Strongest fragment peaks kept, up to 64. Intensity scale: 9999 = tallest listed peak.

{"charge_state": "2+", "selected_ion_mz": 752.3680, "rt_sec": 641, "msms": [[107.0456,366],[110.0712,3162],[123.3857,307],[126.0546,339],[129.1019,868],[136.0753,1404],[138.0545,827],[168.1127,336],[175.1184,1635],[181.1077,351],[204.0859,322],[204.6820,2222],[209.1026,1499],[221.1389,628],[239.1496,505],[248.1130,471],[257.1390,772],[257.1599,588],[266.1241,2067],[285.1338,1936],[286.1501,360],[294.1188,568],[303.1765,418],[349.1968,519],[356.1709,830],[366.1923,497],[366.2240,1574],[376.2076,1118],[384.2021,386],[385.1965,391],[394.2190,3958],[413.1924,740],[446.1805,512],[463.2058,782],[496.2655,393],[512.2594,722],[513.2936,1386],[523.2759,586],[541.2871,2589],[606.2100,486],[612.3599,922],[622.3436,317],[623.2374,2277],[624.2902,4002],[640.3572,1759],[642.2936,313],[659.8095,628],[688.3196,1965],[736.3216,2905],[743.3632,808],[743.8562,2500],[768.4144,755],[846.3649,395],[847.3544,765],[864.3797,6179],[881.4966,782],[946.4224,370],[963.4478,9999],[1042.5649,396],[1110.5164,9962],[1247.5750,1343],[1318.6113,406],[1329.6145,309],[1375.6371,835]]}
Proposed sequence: KGAHFVQLC(cam)C(cam)QR
Match probability: 99%
Molecular formula: C63H102N22O17S2; Intensity explained: 88%; Bonds covered: 11 of 11; Observed mass: 1502.721 Da; Stretches of unproven order: none
Annotation: 175.1184 [y1], 303.1765 [y2], 463.2058 [y3], 623.2374 [y4], 736.3216 [y5], 864.3797 [y6], 963.4478 [y7], 1110.5164 [y8], 1247.5750 [y9], 624.2902 [y9²⁺], 1318.6113 [y10], 659.8095 [y10²⁺], 1375.6371 [y11], 688.3196 [y11²⁺], 257.1599 [b3], 394.2190 [b4], 541.2871 [b5], 640.3572 [b6], 768.4144 [b7], 881.4966 [b8], 1329.6145 [b11], 286.1501 [y2-NH3], 446.1805 [y3-NH3], 606.2100 [y4-NH3], 847.3544 [y6-NH3], 946.4224 [y7-NH3], 168.1127 [b2-H2O], 239.1496 [b3-H2O], 376.2076 [b4-H2O], 523.2759 [b5-H2O], 622.3436 [b6-H2O], 512.2594 [b9-H2O²⁺], 366.2240 [a4], 513.2936 [a5], 612.3599 [a6], 743.3632 [parent-H2O²⁺], 743.8562 [parent-NH3²⁺], 181.1077 [int AH-CO], 209.1026 [int AH], 257.1390 [int HF-CO], 266.1241 [int GAH], 285.1338 [int HF], 356.1709 [int AHF], 384.2021 [int HFV], 413.1924 [int GAHF], 110.0712 [immonium H]

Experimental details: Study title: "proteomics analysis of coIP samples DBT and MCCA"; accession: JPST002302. The sample is from Mus musculus. Heart lysates in RIPA buffer immunoprecipitated with anti-DBT, anti-MCCA or IgG on protein G beads; tryptic peptides analysed label-free by nanoLC C18 on Q Exactive HF, positive ESI, data-dependent acquisition. Recorded for this sample: treatment: anti-MCCA antibody pull-down. Digested with trypsin. Fragmentation = HCD.